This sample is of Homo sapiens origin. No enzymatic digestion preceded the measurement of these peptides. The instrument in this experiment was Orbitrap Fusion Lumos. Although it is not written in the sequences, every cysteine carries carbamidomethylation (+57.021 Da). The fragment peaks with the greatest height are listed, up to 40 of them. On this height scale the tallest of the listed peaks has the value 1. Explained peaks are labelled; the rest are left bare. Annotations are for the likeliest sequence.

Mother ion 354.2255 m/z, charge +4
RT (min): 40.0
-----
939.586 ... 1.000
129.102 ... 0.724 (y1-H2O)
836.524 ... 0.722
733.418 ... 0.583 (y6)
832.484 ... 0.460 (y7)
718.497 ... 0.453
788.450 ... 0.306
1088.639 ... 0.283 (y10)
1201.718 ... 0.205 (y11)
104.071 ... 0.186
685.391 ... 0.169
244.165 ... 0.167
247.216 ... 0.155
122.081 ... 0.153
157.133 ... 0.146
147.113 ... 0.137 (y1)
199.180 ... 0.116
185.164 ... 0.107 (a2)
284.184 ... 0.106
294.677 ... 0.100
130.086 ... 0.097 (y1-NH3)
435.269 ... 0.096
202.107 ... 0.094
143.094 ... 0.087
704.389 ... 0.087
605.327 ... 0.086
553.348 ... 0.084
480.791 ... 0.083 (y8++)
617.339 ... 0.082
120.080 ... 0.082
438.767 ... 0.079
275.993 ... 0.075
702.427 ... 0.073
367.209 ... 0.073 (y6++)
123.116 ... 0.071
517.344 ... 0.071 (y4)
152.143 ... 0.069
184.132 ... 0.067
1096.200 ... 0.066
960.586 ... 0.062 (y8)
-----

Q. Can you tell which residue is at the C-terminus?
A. Lysine, K.

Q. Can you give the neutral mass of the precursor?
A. It is 1412.873 Da, since (m/z − 1.00728) × 4 gives that value.

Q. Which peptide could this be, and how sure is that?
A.
1) VLLGAKVSETIRK	secure

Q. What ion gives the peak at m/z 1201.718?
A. m/z 1201.718: y11, the last 11 residues (LGAKVSETIRK), charge 1+.

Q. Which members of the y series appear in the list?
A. y1, y4, y6, y7, y8, y10 and y11.